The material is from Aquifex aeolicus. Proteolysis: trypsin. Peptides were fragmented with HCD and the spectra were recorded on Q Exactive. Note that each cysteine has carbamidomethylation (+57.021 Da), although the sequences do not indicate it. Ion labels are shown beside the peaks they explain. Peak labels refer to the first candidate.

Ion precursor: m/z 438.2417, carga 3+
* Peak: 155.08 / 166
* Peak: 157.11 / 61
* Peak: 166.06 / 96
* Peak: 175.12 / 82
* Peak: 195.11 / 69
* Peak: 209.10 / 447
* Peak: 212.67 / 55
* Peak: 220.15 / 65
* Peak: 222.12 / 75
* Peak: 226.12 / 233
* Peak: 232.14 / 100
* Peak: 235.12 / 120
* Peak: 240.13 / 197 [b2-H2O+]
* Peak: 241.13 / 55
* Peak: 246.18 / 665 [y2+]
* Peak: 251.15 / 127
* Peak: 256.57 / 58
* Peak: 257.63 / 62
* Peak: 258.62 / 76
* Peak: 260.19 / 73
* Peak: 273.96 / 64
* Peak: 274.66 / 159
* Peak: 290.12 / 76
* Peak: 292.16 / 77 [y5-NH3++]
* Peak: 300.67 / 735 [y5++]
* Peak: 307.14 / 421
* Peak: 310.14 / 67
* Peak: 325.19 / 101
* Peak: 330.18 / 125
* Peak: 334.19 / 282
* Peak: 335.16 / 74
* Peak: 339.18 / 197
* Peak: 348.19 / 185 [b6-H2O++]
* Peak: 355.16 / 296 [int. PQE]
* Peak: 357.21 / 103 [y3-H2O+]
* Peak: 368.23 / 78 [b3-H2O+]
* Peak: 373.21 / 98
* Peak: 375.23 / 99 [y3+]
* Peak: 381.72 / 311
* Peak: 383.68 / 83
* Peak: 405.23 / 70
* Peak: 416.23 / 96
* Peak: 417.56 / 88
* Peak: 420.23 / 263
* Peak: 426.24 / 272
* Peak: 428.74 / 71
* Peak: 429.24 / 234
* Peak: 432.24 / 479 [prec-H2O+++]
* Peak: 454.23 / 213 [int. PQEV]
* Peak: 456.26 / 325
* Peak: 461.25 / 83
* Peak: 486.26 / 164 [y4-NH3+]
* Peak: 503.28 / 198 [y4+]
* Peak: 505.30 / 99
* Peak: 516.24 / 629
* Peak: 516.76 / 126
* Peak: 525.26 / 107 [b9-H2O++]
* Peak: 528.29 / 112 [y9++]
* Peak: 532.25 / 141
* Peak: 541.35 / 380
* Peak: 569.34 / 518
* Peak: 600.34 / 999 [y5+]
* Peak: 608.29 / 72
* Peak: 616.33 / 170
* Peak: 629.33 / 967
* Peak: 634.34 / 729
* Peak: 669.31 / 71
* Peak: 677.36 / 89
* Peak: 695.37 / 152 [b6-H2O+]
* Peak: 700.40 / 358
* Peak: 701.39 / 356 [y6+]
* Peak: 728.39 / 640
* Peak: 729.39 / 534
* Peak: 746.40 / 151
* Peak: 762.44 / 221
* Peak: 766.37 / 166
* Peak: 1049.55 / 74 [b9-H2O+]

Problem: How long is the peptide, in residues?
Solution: Residue count: 11.

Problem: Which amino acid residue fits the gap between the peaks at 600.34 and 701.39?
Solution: Gap 101.05: threonine (T), residue mass 101.05.

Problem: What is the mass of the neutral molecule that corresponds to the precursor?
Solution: Neutral mass: 1311.703 Da; formula: (m/z − 1.00728) × 3.

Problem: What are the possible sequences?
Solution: EKKPETPQEVK
Confidence in the match: 99%
Alternative assignments: n/a

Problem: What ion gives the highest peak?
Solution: The signal at m/z 600.34 is annotated y5+: the last 5 residues (PQEVK), charge 1+.

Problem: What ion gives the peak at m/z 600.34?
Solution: The ion observed at m/z 600.34 is y5+. It represents the last 5 residues (PQEVK), charge 1+.